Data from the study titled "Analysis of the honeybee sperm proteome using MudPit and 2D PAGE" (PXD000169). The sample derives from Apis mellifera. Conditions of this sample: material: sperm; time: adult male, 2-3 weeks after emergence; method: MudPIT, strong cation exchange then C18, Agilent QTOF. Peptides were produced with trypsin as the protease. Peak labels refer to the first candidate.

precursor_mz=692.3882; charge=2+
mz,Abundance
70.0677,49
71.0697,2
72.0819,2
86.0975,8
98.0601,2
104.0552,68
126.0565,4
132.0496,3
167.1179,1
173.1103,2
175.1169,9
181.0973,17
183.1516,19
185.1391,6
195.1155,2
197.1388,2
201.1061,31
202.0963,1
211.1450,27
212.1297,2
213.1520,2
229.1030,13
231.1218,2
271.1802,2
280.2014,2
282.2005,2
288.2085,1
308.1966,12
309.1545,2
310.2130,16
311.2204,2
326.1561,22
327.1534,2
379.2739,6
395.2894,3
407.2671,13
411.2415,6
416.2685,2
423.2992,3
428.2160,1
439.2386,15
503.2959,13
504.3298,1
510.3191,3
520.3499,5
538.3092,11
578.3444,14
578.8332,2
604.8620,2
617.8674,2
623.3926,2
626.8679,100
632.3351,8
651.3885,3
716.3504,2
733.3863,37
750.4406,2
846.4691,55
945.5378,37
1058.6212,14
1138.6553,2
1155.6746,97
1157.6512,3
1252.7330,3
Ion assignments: 175.1169 y_1; 288.2085 y_2; 416.2685 y_3; 503.2959 y_4; 632.3351 y_5; 733.3863 y_6; 846.4691 y_7; 945.5378 y_8; 1058.6212 y_9; 1155.6746 y_10; 578.3444 y_10^2; 1252.7330 y_11; 626.8679 y_11^2; 229.1030 b_2; 326.1561 b_3; 439.2386 b_4; 538.3092 b_5; 651.3885 b_6; 271.1802 y_2-NH3; 716.3504 y_6-NH3; 1138.6553 y_10-NH3; 617.8674 y_11-H2O^2; 201.1061 a_2; 411.2415 a_4; 510.3191 a_5; 623.3926 a_6; 167.1179 PP-CO internal; 183.1516 PL-CO internal; 195.1155 PP internal; 211.1450 PL internal; 308.1966 PPL internal; 310.2130 PLV internal; 407.2671 PPLV internal; 423.2992 PLVI internal; 520.3499 PPLVI internal; 70.0677 Imm-P; 72.0819 Imm-V; 86.0975 Imm-L/I; 104.0552 Imm-M; 71.0697 Imm-P iso1; 311.2204 PLV internal iso1; 327.1534 b_3 iso1
Top hit: MPPLVITESQIR
Posterior probability: 99%
Monoisotopic mass: 1382.7592 Da | Cleavages seen: 11 of 11 | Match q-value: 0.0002 | Protein's organism: Apis mellifera | Measured neutral mass: 1382.762 Da | Cleavage: one end was not made by the enzyme | Residues the ladder does not order: none